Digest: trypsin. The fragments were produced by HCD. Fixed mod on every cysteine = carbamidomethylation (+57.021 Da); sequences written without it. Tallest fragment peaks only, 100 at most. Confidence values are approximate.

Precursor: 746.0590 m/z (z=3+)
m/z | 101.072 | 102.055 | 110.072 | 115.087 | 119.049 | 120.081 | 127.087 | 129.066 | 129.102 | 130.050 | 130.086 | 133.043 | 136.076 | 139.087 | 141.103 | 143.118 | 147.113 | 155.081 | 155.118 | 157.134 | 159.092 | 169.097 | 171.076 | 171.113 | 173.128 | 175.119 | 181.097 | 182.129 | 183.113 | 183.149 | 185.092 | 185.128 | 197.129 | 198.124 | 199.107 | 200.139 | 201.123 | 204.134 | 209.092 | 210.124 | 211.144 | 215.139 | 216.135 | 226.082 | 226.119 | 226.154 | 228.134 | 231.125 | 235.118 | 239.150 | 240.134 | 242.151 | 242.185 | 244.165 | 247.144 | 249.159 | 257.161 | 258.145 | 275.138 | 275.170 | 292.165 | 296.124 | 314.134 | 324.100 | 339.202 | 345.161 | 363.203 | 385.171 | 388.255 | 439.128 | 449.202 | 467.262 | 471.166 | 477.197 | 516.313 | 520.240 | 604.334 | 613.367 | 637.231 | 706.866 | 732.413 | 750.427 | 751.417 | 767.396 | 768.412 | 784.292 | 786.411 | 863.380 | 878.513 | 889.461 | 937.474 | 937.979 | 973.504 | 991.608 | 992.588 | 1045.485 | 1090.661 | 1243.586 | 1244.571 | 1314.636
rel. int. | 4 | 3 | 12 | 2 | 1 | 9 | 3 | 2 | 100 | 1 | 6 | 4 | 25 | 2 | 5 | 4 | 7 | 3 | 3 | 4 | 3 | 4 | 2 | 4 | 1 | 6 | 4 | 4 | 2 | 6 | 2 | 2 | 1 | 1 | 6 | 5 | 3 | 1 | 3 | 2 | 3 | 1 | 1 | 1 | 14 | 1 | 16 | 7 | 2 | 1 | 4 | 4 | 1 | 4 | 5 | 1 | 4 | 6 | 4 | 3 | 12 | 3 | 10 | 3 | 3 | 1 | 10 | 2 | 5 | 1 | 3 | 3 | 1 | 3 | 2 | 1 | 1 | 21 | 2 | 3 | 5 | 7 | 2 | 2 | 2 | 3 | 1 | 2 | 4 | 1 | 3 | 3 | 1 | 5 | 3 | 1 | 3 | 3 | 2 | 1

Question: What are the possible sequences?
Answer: YKAPTDYCFVLKHPQIQK
Match probability: 99%

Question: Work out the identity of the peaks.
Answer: 147.11 = y1; 275.17 = y2; 388.26 = y3; 516.31 = y4; 613.37 = y5; 750.43 = y6; 878.51 = y7; 991.61 = y8; 1090.66 = y9; 937.47 = y15²⁺; 292.17 = b2; 363.20 = b3; 129.10 = y1-H2O; 130.09 = y1-NH3; 257.16 = y2-H2O; 258.15 = y2-NH3; 275.14 = b2-NH3; 296.12 = internal PTD-H2O; 314.13 = internal PTD; 339.20 = internal PQI; 385.17 = internal APTD; 439.13 = internal DYC; 467.26 = internal PQIQ; 471.17 = internal YCF; 477.20 = internal PTDY; 637.23 = internal PTDYC; 784.29 = internal PTDYCF; 101.07 = immonium Q; 110.07 = immonium H; 120.08 = immonium F; 133.04 = immonium C(cam); 136.08 = immonium Y; 937.98 = y15²⁺ isotope

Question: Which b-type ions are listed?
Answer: b2 and b3.